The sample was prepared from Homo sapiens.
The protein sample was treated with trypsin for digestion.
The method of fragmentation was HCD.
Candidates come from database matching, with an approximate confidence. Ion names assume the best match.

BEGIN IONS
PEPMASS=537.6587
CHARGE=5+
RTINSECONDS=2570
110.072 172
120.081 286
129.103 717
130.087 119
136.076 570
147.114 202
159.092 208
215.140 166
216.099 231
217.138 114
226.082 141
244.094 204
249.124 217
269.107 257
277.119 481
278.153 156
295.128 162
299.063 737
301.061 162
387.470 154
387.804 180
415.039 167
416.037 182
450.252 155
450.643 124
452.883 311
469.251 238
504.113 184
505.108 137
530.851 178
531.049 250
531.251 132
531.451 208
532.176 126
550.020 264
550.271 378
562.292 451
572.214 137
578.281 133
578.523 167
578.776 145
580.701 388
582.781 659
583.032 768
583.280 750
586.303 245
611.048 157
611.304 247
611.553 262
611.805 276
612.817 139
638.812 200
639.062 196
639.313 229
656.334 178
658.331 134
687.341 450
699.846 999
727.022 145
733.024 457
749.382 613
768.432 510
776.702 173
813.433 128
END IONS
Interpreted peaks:
147.114  y1 +K
278.153  y2 +M
469.251  y7 2+
562.292  y8 2+ +W
612.817  y9 2+ +T
656.334  y10 2+ +S
699.846  y11 2+ +S
749.382  y12 2+ +V
813.433  y13 2+ +K
586.303  y14 3+ +M
658.331  y16 3+ +SE
687.341  y17 3+ +S
733.024  y18 3+ +H
776.702  y19 3+ +M
244.094  b2 +NE
129.103  y1-H2O
130.087  y1-NH3
226.082  b2-H2O
216.099  a2
110.072  immonium H
120.081  immonium F
159.092  immonium W
Best match: NEIMHSSEMKVSSTWLRDFQMK
Estimated probability: 99%
Modified residues: none; Chemical formula: C115H182N32O36S3; Monoisotopic mass: 2683.2557 Da; Bonds covered: 15 of 21; Source protein: Uncharacterized protein CXorf38 (CXorf38, Q8TB03); Location: 163-184; Residues whose order the peaks leave open: N1-E2, S7-E8, L16-Q20